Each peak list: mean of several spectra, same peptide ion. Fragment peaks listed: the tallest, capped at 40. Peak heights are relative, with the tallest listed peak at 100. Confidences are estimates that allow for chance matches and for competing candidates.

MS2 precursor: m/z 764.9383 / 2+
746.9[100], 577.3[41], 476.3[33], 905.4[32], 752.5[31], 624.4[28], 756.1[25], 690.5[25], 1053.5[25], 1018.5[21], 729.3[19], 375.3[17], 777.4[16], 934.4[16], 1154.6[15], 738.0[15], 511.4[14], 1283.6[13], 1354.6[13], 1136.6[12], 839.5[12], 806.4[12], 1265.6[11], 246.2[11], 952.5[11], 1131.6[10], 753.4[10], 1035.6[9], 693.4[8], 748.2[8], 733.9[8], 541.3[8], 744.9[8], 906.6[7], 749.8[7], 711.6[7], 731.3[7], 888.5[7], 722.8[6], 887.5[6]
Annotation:
- 246.2: y_2
- 375.3: y_3
- 476.3: y_4
- 511.4: b_6
- 577.3: y_5
- 624.4: b_7
- 690.5: y_6
- 729.3: y_14^2
- 752.5: b_8
- 753.4: b_8 13C
- 756.1: prec-H2O^2
- 777.4: y_7
- 839.5: b_9
- 887.5: y_8-H2O
- 888.5: y_8-NH3
- 905.4: y_8
- 906.6: y_8 13C
- 934.4: b_10-H2O
- 952.5: b_10
- 1018.5: y_9
- 1035.6: b_11-H2O
- 1053.5: b_11
- 1131.6: y_10
- 1136.6: b_12-H2O
- 1154.6: b_12
- 1265.6: b_13-H2O
- 1283.6: b_13
- 1354.6: b_14
Proposed peptides:
* AAAALLLQSITTEAR [0.99]
Mods: none
Monoisotopic mass: 1527.8621 Da
Intensity explained: 72%
Bonds covered: 11 of 14
Protein's organism: Schizosaccharomyces pombe

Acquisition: Species of origin: Schizosaccharomyces pombe. MS2 fragmentation method: CID. Fragment m/z values are accurate only to about 0.5.